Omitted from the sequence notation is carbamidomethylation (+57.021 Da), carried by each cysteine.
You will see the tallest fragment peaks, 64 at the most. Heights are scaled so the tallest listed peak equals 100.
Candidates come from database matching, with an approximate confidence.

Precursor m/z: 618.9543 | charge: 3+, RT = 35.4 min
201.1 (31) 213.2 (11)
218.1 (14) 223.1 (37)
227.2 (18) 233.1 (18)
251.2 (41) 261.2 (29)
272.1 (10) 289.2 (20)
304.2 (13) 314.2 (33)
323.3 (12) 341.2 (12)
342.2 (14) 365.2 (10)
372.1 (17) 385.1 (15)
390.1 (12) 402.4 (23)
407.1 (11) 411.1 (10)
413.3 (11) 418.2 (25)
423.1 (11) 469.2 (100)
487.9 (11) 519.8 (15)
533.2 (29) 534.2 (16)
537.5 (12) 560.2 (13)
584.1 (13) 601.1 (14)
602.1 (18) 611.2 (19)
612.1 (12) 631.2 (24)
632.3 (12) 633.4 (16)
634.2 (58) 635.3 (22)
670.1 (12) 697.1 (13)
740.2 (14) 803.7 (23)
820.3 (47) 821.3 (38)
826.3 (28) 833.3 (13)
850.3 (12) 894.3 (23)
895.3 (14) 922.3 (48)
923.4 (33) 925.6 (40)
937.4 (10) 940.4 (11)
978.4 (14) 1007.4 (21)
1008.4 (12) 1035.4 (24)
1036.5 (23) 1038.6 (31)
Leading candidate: YSRPEMSAIWTDENR
Estimated confidence: very strong
Modified residues: none
Mass error: +2.4 ppm
Intensity explained: 31%
Cleavages seen: 8 of 14
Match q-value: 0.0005
Source protein: Adenylosuccinate lyase (purB, P12047)
Precursor neutral mass: 1853.841 Da
Residues whose order the peaks leave open: Y1-R3, P4-E5, M6-A8, N14-R15
Fragment assignments:
289.2: y2
418.2: y3
533.2: y4
634.2: y5
820.3: y6
407.1: b3
633.4: b5
922.3: b8
1035.4: b9
611.2: b10 2+
272.1: y2-NH3
390.1: b3-NH3
833.3: b7-H2O
223.1: a2
635.3: y5 M+1
923.4: b8 M+1

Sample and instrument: This one is from Bacillus subtilis subsp. subtilis NCIB 3610 = ATCC 6051 = DSM 10. Recorded for this sample: strain: NCIB 3610; material: pellicle biofilm cells; time: 28 h. Proteins were digested with trypsin. Fragmentation by HCD. Fragments were measured at unit resolution, so match them within 0.5 m/z.